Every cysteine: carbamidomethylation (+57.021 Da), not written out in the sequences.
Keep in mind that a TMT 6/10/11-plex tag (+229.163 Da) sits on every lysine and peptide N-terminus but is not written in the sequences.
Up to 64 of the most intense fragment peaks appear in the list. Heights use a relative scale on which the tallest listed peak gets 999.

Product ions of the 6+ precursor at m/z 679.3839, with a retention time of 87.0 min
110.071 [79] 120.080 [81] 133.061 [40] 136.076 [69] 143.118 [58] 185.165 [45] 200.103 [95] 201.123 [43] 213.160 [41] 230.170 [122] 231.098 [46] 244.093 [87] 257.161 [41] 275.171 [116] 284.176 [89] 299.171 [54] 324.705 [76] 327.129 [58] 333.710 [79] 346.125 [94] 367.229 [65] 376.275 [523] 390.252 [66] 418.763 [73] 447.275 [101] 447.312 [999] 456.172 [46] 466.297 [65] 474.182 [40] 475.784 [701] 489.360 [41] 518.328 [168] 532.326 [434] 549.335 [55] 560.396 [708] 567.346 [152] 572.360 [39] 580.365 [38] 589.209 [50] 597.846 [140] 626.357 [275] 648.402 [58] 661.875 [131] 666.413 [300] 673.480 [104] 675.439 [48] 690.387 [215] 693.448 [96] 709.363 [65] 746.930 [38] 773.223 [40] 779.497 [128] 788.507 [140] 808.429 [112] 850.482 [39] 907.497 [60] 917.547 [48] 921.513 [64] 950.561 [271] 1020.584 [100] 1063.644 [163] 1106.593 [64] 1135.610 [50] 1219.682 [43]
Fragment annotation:
- y1 +K, 376.275
- y2 +A, 447.312
- y3 +L, 560.396
- y4 +I, 673.480
- y5 +D, 788.507
- y6 +E, 917.547
- b1 +H, 367.229
- b2 +V, 466.297
- b3 +T, 567.346
- b3++, 284.176
- b4 +V, 666.413
- b4++, 333.710
- b5 +I, 779.497
- b5++, 390.252
- b6++ +G, 418.763
- b7++ +G, 447.275
- b8 +G, 950.561
- b8++, 475.784
- b9 +L, 1063.644
- b9++, 532.326
- b10++ +M, 597.846
- b11++ +G, 626.357
- b12++ +A, 661.875
- b13++ +G, 690.387
- b14++ +I, 746.930
- b3-H2O, 549.335
- b3-H2O++, 275.171
- b4-H2O, 648.402
- b4-H2O++, 324.705
- internal VI-CO, 185.165
- internal AQ, 200.103
- internal VT, 201.123
- internal VI, 213.160
- internal TE, 231.098
- internal DQ, 244.093
- internal AQV, 299.171
- internal TED, 346.125
- internal DQTE, 474.182
- H immonium, 110.071
- tag ion, 230.170
Sequences that fit: {"HVTVIGGGLMGAGIAQVAAATGHTVVLVDQTEDILAK": "very strong, 99%"}
Modified residues: only the fixed ones
Matched intensity: 82%
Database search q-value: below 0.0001
Measured neutral mass: 4070.260 Da

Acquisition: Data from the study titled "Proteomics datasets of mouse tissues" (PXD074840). The sample was sourced from Mus musculus. Experimental condition: strain: C57BL/6N; sex: male and female mixed in TMT set. The proteins had been digested by trypsin. The mass spectrometer used was Orbitrap Exploris 240, with HCD as the fragmentation method.